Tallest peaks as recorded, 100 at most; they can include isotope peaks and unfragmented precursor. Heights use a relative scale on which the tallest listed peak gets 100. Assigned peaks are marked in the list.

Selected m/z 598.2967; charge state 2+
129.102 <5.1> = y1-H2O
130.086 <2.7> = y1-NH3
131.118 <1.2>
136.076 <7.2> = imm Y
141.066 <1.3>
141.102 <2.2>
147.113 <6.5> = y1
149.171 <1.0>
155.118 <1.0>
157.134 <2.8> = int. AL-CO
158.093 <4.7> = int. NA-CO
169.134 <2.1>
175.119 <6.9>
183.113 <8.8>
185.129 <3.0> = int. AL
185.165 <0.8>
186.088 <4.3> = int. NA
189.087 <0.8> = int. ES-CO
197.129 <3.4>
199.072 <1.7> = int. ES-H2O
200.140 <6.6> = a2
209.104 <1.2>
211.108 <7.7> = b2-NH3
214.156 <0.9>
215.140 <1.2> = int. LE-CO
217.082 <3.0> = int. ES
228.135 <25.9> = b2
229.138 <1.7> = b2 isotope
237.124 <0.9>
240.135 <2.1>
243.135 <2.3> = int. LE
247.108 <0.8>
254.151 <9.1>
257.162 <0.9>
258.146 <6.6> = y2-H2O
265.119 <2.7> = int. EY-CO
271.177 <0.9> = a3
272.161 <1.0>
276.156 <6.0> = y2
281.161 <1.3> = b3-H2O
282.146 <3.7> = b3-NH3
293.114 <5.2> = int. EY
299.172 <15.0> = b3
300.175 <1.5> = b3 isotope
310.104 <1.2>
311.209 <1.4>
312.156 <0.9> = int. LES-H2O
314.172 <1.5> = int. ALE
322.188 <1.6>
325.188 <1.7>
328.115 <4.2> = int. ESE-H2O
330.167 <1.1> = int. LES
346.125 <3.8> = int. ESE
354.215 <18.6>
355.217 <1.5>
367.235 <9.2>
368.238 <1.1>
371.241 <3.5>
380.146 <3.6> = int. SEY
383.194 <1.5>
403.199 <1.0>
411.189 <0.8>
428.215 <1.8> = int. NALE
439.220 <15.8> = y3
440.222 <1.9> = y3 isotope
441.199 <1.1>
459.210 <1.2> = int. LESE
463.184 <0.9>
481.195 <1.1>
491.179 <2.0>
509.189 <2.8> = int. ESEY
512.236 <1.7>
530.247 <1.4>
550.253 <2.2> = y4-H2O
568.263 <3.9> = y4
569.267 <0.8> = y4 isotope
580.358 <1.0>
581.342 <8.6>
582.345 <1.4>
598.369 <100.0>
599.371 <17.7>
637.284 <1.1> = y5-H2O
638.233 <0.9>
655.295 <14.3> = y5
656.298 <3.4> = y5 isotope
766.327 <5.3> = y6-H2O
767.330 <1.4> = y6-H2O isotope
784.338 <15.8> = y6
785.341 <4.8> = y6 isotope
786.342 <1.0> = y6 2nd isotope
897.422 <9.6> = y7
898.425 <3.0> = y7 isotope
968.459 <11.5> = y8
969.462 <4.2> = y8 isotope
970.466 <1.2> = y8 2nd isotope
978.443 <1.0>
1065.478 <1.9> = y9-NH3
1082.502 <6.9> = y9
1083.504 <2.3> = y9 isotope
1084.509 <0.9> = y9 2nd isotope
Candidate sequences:
#1 INALESEYEK [99%]
Modified residues: none; Elemental formula: C52H82N12O20; Calculated monoisotopic mass: 1194.5768 Da; Matched intensity: 54%; Species: Fusobacterium nucleatum; Neutral mass: 1194.579 Da

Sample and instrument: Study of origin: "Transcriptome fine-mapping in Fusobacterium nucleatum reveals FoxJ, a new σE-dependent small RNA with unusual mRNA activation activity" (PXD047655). Sample organism: Fusobacterium nucleatum subsp. nucleatum ATCC 23726. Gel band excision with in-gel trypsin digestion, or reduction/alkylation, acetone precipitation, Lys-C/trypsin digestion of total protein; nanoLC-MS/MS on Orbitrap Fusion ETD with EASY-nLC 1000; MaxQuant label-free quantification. The sample: strain: ATCC 23726; material: cells; genome: NZ_CP028109.1. Protease: trypsin. Acquisition details: instrument Orbitrap Fusion, fragmentation HCD.